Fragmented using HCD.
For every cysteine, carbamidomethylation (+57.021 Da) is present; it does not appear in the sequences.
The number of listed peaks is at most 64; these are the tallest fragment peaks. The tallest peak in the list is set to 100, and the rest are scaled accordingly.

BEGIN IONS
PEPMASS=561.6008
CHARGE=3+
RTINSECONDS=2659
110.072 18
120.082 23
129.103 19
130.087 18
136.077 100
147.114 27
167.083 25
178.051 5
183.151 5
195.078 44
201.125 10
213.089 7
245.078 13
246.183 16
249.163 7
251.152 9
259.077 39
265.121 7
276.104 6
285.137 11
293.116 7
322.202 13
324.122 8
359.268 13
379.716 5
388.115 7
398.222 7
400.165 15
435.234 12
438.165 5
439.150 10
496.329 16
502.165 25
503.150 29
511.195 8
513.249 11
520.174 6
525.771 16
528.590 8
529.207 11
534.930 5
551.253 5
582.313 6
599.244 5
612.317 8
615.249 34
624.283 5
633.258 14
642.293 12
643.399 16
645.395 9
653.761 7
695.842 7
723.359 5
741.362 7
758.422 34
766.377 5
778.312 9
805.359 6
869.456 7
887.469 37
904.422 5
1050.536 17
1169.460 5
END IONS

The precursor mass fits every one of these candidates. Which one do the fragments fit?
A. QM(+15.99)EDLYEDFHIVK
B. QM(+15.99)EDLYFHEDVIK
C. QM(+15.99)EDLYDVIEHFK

QM(+15.99)EDLYEDFHIVK, option A.

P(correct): 0.99
Labelled peaks: imm(H) = 110.07 | imm(F) = 120.08 | y1-H2O = 129.10 | y1-NH3 = 130.09 | imm(Y) = 136.08 | y1 = 147.11 | int ED = 245.08 | y2 = 246.18 | int HI = 251.15 | b2-NH3 = 259.08 | int YE-CO = 265.12 | b2 = 276.10 | int FH = 285.14 | int YE = 293.12 | y5²⁺ = 322.20 | y3 = 359.27 | y6²⁺ = 379.72 | int FHI = 398.22 | int DFH = 400.17 | y7-H2O²⁺ = 435.23 | y4 = 496.33 | b4-H2O = 502.17 | b4-NH3 = 503.15 | int DFHI = 513.25 | b4 = 520.17 | y8²⁺ = 525.77 | int EDFH = 529.21 | y9²⁺ = 582.31 | b5-H2O = 615.25 | b5 = 633.26 | y5 = 643.40 | b10-H2O²⁺ = 653.76 | y6 = 758.42 | b6-H2O = 778.31 | y7-H2O = 869.46 | y7 = 887.47 | y8 = 1050.54 | b9-H2O = 1169.46